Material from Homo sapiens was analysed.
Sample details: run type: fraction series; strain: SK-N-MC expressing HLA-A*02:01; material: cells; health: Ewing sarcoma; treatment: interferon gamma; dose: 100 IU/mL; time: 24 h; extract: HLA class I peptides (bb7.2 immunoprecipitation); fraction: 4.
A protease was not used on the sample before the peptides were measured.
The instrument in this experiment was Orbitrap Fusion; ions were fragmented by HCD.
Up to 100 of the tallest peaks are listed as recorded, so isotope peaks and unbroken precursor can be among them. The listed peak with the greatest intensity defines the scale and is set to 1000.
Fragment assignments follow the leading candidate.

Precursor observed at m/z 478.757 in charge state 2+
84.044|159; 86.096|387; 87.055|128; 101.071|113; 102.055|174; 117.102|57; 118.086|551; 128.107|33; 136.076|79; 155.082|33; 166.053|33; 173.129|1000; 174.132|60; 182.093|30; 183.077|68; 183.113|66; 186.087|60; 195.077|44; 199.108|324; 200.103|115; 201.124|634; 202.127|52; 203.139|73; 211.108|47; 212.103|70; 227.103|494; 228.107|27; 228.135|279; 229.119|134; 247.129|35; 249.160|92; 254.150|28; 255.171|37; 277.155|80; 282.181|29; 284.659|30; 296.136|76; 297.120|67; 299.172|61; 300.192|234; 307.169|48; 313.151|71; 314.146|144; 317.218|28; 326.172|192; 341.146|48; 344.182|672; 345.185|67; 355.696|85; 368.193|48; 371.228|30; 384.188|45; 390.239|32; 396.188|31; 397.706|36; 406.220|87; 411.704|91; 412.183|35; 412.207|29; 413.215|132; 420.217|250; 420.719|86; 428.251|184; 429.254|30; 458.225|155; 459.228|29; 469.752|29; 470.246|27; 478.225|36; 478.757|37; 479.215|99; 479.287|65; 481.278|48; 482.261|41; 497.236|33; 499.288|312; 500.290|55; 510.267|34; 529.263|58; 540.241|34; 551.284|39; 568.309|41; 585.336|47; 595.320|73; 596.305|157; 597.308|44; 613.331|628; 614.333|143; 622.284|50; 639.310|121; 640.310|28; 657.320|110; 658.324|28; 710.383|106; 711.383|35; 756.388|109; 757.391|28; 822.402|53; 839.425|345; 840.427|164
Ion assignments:
* 118.086 = y1 +V
* 247.129 = y2 +E
* 344.182 = y3 +P
* 458.225 = y4 +N
* 529.263 = y5 +A
* 657.320 = y6 +Q
* 756.388 = y7 +V
* 201.124 = b2 +SL
* 300.192 = b3 +V
* 428.251 = b4 +Q
* 499.288 = b5 +A
* 613.331 = b6 +N
* 710.383 = b7 +P
* 839.425 = b8 +E
* 229.119 = y2-H2O
* 326.172 = y3-H2O
* 639.310 = y6-H2O
* 183.113 = b2-H2O
* 282.181 = b3-H2O
* 481.278 = b5-H2O
* 482.261 = b5-NH3
* 595.320 = b6-H2O
* 596.305 = b6-NH3
* 822.402 = b8-NH3
* 173.129 = a2
* 585.336 = a6
* 469.752 = prec-H2O^2
* 470.246 = prec-NH3^2
* 478.757 = prec^2
* 186.087 = internal AN
* 199.108 = internal PE-CO
* 200.103 = internal QA
* 212.103 = internal NP
* 227.103 = internal PE
* 228.135 = internal VQ
* 299.172 = internal VQA
* 314.146 = internal QAN
* 341.146 = internal NPE
* 412.183 = internal ANPE
* 413.215 = internal VQAN
* 84.044 = Imm-E-H2O
* 86.096 = Imm-L/I
* 87.055 = Imm-N
* 101.071 = Imm-Q
* 102.055 = Imm-E
* 174.132 = a2+i
* 202.127 = b2+i
* 228.107 = internal PE+i
* 345.185 = y3+i
* 429.254 = b4+i
* 459.228 = y4+i
* 500.290 = b5+i
* 597.308 = b6-NH3+i
* 614.333 = b6+i
* 640.310 = y6-H2O+i
* 658.324 = y6+i
* 711.383 = b7+i
* 757.391 = y7+i
* 840.427 = b8+i
Plausible peptides: {"SLVQANPEV": 0.99}
Modifications: none | Intensity explained: 81% | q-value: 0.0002 | Taxon: Homo sapiens | Observed mass: 955.499 Da | Stretches of unproven order: S1-L2